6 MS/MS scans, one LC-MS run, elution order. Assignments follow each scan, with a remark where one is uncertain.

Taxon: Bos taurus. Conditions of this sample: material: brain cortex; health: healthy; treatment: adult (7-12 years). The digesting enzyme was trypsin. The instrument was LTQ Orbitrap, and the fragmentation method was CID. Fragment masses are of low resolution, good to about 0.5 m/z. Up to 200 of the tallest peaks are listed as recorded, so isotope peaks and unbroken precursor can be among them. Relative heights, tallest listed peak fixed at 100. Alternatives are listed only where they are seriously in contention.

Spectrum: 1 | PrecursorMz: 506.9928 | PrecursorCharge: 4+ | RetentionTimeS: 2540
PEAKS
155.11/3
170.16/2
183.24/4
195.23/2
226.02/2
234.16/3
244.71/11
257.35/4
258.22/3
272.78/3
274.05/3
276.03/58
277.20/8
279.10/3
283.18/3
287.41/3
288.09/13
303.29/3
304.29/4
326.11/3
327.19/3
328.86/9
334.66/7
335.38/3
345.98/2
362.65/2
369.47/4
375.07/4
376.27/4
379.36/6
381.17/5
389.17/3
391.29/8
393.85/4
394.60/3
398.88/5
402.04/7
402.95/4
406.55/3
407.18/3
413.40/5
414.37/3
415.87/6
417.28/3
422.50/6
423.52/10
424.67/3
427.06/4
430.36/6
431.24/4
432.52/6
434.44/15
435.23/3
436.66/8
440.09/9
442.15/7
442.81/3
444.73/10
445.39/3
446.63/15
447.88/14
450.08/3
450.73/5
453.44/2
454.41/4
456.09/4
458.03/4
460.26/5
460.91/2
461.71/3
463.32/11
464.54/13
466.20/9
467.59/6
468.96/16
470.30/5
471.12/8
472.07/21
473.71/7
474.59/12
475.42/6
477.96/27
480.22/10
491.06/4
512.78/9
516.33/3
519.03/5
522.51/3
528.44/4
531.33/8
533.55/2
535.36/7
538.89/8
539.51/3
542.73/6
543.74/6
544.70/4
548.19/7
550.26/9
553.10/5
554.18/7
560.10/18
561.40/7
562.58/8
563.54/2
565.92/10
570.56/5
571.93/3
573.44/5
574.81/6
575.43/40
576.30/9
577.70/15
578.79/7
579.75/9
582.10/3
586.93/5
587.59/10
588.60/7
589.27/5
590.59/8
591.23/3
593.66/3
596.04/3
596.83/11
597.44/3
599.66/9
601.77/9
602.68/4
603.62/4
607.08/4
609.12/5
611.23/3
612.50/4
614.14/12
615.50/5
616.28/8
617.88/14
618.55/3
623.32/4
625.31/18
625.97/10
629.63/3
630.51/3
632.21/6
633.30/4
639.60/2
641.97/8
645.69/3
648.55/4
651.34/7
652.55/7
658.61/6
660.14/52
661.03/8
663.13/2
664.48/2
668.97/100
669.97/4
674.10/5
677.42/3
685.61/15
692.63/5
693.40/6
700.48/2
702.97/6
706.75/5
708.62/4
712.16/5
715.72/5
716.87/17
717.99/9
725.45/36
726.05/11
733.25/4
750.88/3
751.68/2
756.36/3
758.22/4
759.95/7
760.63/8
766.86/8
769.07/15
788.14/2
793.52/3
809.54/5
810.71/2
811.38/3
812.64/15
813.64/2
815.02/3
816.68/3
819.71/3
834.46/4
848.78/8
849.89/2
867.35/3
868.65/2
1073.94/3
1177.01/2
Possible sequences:
#1 LSQSAHHGASSEGSLSPDTR picked at isotope +1 (very high)
Matched intensity: 21% | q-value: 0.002 | Species: Bos taurus | Neutral mass: 2023.942 Da (M+1 peak) | Order taken from the database: L1-E12, T19-R20
What each peak is: y2 at 276.03 | y3 at 391.29 | y5 at 575.43 | y5 isotope at 576.30 | b12^2 at 596.83 | b13-H2O^2 at 616.28 | b13^2 at 625.31 | b14^2 at 668.97 | b15^2 at 725.45 | b16^2 at 769.07

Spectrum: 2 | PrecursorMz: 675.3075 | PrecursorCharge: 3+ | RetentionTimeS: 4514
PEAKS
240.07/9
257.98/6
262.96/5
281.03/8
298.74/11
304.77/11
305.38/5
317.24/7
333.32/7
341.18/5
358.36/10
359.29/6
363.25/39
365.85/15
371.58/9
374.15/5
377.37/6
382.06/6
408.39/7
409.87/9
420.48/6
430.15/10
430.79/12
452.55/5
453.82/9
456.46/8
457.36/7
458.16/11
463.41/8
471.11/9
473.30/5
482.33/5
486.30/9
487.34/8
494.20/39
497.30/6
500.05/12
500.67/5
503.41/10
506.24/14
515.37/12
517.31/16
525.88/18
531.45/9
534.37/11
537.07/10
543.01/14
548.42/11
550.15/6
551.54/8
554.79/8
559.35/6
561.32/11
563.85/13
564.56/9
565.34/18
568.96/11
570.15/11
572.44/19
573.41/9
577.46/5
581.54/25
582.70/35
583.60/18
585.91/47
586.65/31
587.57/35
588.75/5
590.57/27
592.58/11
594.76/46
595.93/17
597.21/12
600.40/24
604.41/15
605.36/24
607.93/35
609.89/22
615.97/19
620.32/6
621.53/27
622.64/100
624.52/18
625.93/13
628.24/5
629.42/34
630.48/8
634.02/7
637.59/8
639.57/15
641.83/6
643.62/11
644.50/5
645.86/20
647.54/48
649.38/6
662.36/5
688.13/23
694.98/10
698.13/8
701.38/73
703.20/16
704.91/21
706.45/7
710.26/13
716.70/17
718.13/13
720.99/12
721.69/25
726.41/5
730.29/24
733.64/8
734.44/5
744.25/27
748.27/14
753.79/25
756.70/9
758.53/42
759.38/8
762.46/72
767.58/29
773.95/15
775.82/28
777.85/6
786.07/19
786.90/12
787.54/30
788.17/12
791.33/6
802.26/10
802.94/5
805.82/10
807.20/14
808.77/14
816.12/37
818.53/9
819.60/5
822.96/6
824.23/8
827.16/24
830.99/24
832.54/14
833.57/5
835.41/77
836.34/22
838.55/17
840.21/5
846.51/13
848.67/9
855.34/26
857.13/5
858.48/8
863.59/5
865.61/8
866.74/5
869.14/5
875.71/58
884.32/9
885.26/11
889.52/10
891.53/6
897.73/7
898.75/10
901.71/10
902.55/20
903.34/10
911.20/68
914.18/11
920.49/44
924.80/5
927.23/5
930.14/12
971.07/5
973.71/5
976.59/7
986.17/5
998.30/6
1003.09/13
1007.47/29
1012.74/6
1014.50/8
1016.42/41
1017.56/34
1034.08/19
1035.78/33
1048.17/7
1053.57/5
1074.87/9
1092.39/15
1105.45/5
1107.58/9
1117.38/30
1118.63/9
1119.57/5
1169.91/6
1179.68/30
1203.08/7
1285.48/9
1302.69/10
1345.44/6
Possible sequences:
#1 ALEGEEEEETANVQMSEK picked at isotope +1 (very high)
Matched intensity: 23% | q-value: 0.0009 | Species: Bos taurus | Neutral mass: 2022.901 Da (M+1 peak) | Order taken from the database: L2-E3, S16-K18
What each peak is: y3 at 363.25 | y4 at 494.20 | y10^2 at 568.96 | b11-H2O^2 at 585.91 | b11^2 at 594.76 | b6 at 629.42 | b6 isotope at 630.48 | b13^2 at 701.38 | b7 at 758.53 | b7 isotope at 759.38 | y13^2 at 762.46 | y14^2 at 827.16 | b15^2 at 830.99 | y7 at 835.41 | y7 isotope at 836.34 | y15^2 at 855.34 | y17^2 at 976.59 | y9 at 1007.47 | b9 at 1016.42 | b10 at 1117.38 | b12 at 1302.69

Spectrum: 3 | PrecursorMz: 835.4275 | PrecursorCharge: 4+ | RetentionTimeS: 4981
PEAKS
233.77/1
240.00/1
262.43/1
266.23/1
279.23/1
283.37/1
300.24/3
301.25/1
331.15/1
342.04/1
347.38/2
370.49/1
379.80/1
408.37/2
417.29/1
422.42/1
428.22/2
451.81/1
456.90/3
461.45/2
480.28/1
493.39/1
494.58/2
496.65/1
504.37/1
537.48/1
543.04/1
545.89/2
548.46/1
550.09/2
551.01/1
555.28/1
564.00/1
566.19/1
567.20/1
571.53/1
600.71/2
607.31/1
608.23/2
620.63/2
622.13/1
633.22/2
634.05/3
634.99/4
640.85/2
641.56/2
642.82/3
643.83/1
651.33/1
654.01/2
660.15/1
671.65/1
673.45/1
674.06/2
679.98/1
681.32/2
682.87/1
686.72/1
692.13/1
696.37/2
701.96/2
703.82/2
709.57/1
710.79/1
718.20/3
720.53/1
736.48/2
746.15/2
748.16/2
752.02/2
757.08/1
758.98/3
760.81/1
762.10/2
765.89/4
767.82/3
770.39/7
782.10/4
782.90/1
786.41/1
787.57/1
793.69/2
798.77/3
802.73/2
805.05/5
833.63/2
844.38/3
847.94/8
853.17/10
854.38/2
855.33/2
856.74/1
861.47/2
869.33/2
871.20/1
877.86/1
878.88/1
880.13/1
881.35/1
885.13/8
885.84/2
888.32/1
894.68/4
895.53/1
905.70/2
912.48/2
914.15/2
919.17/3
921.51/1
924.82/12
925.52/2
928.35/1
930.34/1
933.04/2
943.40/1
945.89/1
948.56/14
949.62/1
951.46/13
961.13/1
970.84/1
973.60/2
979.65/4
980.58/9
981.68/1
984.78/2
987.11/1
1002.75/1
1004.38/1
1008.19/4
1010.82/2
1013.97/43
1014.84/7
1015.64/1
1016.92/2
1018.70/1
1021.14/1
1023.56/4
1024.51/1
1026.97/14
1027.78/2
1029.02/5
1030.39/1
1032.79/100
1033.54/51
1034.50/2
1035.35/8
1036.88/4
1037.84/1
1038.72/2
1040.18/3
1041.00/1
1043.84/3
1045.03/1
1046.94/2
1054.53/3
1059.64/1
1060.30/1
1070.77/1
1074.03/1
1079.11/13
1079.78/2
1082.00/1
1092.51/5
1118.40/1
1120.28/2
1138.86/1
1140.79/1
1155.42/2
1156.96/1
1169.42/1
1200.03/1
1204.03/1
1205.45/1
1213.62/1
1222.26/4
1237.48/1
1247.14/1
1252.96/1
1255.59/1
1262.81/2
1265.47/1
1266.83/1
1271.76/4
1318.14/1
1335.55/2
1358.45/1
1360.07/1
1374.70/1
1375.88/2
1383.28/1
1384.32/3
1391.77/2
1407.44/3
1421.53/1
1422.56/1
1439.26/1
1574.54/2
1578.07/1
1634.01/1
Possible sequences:
#1 NQGPVATEPDKDQGPVGPGPLKDQGPGIQEPSK picked at isotope +1 (high)
Matched intensity: 38% | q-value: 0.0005 | Species: Bos taurus | Neutral mass: 3337.681 Da (M+1 peak) | Order taken from the database: N1-Q2, P4-V5, T7-D12, G17-K22, D23-Q24, P26-K33
What each peak is: b3 at 300.24 | y9^2 at 456.90 | b15^2 at 767.82 | y17^2 at 853.17 | y8 at 855.33 | y27^3 at 924.82 | y28^3 at 948.56 | y19^2 at 951.46 | y20^2 at 979.65 | y30^3 at 1013.97 | y10-NH3 at 1023.56 | y10-NH3 isotope at 1024.51 | y31-H2O^3 or y31-NH3^3 at 1026.97 | y31^3 at 1032.79 | y21-NH3^2 or b31^3 at 1035.35 | y21^2 at 1043.84 | y11 at 1155.42

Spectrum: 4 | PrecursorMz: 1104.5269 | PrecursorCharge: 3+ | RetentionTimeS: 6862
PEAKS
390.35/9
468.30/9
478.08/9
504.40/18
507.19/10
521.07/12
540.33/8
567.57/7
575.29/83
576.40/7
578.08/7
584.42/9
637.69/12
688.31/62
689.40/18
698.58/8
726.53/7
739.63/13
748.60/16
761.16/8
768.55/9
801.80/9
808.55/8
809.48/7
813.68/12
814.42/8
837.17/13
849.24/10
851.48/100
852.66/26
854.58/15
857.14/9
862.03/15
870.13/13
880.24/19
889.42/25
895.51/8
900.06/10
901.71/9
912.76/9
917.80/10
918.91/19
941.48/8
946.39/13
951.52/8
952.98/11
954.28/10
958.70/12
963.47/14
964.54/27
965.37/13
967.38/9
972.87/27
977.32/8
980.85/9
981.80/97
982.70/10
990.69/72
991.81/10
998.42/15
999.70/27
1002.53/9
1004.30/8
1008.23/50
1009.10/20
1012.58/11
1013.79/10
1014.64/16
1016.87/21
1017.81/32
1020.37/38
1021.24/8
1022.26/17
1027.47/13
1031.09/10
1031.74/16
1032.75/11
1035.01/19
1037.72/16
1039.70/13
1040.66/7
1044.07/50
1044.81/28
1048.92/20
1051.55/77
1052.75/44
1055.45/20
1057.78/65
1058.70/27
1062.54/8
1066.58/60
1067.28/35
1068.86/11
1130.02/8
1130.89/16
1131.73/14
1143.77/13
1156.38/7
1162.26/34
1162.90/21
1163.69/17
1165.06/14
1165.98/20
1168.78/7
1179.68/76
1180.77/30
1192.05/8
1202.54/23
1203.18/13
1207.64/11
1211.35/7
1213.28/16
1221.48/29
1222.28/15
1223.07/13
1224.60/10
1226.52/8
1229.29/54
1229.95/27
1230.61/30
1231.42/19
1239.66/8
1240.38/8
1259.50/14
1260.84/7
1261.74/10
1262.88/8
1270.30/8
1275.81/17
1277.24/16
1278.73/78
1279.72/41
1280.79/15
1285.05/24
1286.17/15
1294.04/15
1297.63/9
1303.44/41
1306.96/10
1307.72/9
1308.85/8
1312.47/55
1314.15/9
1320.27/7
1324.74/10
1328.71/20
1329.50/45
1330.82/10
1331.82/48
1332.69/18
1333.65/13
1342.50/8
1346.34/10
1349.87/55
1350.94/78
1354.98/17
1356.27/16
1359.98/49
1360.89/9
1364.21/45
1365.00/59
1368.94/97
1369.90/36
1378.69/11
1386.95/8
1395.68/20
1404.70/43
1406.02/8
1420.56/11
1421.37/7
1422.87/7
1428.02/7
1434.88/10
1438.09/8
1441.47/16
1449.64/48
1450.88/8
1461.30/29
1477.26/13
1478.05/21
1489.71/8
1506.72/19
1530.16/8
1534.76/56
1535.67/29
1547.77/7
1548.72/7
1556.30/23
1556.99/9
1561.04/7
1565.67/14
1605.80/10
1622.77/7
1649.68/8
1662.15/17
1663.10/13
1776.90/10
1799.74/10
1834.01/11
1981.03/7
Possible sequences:
#1 AEVNGLAAQGKYEGSGEDGGAAVQ[+0.9840]SLYIANHAY (low)
#2 AEVN[+0.9840]GLAAQGKYEGSGEDGGAAVQSLYIANHAY (very low)
#3 AEVNGLAAQGKYEGSGEDGGAAVQSLYIANHAY picked at isotope +1 (very low)
Neutral mass: 3310.559 Da
What each peak is (top candidate): y3 at 390.35 | y4 at 504.40 | y5 at 575.29 | y5 isotope at 576.40 | b6 at 584.42 | y6 at 688.31 | y6 isotope at 689.40 | b8 at 726.53 | y7 at 851.48 | y7 isotope at 852.66 | b9 at 854.58 | b19^2 at 917.80 | y18^2 at 918.91 | y8 at 964.54 | y8 isotope at 965.37 | b21^2 at 981.80 | b22-H2O^2 at 1008.23 | b11 at 1039.70 | b11 isotope at 1040.66 | y9 at 1051.55 | y9 isotope at 1052.75 | y21^2 at 1055.45 | b23-H2O^2 at 1057.78 | b23^2 at 1066.58 | b12 at 1202.54 | y24^2 at 1229.95 | b27^2 at 1312.47 | y26-H2O^2 at 1320.27 | y26^2 at 1329.50 | b13 at 1331.82 | b13 isotope at 1332.69 | y12 at 1350.94 | y27^2 at 1365.00 | b29^2 at 1404.70 | y29^2 at 1449.64 | y30^2 at 1506.72 | y31^2 at 1556.30 | b18 at 1776.90 | b19 at 1834.01 | y20 at 1981.03

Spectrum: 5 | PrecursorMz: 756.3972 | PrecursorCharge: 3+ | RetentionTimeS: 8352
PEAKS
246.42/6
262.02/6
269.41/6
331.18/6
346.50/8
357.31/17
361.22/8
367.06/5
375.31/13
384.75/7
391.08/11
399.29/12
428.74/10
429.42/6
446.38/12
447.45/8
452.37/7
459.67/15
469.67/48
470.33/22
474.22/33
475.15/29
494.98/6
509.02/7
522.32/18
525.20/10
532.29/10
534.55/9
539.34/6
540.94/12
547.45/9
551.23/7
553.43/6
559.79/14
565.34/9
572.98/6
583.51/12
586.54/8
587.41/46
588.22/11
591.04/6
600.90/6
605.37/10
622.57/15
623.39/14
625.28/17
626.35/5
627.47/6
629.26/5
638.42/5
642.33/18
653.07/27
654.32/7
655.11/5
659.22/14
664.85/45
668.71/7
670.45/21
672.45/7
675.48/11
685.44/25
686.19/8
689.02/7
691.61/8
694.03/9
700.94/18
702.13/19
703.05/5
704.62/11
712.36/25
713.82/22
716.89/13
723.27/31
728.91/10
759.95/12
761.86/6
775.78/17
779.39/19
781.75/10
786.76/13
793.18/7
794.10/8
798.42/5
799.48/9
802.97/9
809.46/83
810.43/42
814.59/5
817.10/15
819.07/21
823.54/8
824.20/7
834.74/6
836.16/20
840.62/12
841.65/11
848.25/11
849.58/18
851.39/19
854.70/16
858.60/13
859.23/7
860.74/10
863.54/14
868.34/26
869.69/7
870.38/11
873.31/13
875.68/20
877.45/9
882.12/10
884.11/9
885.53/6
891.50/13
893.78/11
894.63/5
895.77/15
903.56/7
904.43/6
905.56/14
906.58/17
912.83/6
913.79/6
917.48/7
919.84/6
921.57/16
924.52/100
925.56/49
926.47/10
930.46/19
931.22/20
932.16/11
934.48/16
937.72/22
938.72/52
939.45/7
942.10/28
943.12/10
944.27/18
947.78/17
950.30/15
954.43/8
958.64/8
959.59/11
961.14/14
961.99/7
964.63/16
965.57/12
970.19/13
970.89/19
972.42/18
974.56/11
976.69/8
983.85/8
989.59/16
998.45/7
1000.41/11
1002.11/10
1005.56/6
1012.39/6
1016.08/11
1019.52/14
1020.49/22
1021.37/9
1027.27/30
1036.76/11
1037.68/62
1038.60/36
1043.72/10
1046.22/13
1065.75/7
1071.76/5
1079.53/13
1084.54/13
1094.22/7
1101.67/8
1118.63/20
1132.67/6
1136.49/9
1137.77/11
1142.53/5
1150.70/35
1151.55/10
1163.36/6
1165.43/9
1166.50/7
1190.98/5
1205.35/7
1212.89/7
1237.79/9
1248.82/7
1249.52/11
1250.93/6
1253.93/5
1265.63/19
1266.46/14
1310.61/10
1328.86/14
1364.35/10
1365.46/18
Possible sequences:
#1 AQAQPVQLTDLYPGMTYTLR picked at isotope +1 (very low)
Neutral mass: 2266.170 Da (M+1 peak)
What each peak is: b4 at 399.29 | y8^2 or b9^2 at 469.67 | b11^2 at 583.51 | b12^2 at 664.85 | b7 at 723.27 | y16^2 at 934.48 | y8 at 938.72 | b19-H2O^2 at 1037.68 | y9 at 1101.67 | b12 at 1328.86

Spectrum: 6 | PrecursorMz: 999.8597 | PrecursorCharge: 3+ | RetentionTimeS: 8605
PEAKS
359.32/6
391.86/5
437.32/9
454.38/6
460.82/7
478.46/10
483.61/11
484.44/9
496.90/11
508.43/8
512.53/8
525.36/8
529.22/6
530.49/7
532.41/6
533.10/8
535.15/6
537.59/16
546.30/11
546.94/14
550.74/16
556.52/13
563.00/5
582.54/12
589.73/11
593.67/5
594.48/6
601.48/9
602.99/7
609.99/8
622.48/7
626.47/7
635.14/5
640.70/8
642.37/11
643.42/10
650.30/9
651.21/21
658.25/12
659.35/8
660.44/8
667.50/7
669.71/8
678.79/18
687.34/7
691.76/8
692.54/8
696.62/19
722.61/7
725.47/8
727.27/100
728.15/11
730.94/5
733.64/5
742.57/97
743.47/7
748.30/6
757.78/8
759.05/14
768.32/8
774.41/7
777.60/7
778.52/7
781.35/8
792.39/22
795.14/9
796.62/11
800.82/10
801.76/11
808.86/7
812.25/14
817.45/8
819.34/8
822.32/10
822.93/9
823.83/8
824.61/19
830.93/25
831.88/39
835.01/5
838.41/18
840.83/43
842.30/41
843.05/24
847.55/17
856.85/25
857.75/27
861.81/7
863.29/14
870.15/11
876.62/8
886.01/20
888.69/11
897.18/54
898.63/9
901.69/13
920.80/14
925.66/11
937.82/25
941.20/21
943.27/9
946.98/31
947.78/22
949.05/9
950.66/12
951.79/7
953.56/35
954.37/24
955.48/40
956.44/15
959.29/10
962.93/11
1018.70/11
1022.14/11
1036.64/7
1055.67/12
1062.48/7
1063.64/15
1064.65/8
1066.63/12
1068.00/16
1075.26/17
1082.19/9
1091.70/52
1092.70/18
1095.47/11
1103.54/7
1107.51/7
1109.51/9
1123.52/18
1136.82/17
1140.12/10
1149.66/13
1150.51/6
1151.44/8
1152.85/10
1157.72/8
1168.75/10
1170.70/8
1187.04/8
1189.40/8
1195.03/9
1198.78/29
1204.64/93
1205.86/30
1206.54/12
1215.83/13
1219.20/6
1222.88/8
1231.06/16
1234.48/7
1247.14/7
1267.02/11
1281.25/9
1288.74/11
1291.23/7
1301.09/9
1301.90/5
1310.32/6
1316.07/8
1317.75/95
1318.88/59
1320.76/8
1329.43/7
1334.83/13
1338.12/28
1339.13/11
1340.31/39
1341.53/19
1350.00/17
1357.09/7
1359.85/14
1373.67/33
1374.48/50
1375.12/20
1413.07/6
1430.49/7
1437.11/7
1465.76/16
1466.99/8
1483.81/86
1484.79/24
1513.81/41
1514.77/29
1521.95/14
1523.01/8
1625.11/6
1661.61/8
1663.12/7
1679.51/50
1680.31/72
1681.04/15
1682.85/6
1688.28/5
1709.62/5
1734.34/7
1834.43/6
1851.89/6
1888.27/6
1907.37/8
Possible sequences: unidentified
Neutral mass: 2996.557 Da